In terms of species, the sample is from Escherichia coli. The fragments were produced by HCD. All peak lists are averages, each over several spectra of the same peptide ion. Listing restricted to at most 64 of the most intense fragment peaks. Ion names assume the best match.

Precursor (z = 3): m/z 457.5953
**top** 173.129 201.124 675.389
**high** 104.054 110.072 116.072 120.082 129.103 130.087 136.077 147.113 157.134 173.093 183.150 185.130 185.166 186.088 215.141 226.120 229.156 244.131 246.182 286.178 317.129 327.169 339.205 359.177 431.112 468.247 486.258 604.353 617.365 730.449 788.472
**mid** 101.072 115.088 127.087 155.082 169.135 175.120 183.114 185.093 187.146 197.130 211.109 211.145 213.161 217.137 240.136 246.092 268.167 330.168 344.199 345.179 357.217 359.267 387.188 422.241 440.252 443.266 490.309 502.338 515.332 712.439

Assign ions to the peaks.
- a2, 173.129
- b2, 201.124
- y6, 675.389
- b5, 486.258
- y1, 147.113
- y1-H2O, 129.103
- y5, 604.353
- internal-ANM, 317.129
- y2, 246.182
- b5-H2O, 468.247
- y1-NH3, 130.087
- y7, 788.472
- internal-NML, 359.177
- y2-NH3, 229.156
- Imm-M, 104.054
- internal-GPLA, 339.205
- b3, 330.168
- b2-H2O, 183.114
- y3, 359.267
- internal-GPL, 268.167
- y4, 490.309
- internal-MLV, 344.199
- y8^2, 443.266

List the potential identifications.
TVEVGPLANMLVK
Probability correct: 0.99

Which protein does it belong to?
Hydrogenase-2 large chain (hybC, P0ACE0), residues 374 to 386.

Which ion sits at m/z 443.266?
The peak at m/z 443.266 belongs to y8^2, i.e. the last 8 residues (PLANMLVK), charge 2+.

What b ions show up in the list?
b2, b3 and b5.